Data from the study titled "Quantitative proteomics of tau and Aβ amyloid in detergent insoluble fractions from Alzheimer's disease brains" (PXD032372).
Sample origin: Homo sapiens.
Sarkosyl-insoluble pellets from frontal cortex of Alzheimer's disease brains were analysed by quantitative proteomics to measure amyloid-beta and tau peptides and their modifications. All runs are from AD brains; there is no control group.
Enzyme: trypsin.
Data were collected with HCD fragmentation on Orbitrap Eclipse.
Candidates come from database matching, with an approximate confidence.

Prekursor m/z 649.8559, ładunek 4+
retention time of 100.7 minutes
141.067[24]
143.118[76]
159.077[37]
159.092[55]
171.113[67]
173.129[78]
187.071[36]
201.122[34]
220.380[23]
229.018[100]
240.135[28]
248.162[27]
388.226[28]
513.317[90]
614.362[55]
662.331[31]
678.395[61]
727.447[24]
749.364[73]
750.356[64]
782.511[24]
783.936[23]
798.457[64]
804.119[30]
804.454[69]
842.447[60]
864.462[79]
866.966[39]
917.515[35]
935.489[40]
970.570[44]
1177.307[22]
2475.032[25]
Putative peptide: ADPVRPIDPAAWLSHTAALTGALPR
Match probability: 90%
Alternatives: -
Modifications: none; Elemental formula: C117H186N34O33; Precursor error: +0.9 ppm; Share of listed intensity explained: 48%; Backbone bonds with an ion: 7 of 24; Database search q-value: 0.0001; Protein match: Segment polarity protein dishevelled homolog DVL-1 (DVL1, O14640); Organism: Homo sapiens; Precursor neutral mass: 2595.394 Da
Ion assignments:
- 159.077: a2
- 159.092: immonium W
- 187.071: b2
- 240.135: internal-PAA
- 513.317: y5
- 614.362: y6
- 678.395: internal-PVRPID
- 727.447: y7
- 804.119: y23³⁺
- 804.454: y23³⁺ 13C
- 842.447: y24³⁺
- 864.462: b8
- 866.966: y17²⁺
- 935.489: b18²⁺
- 970.570: y10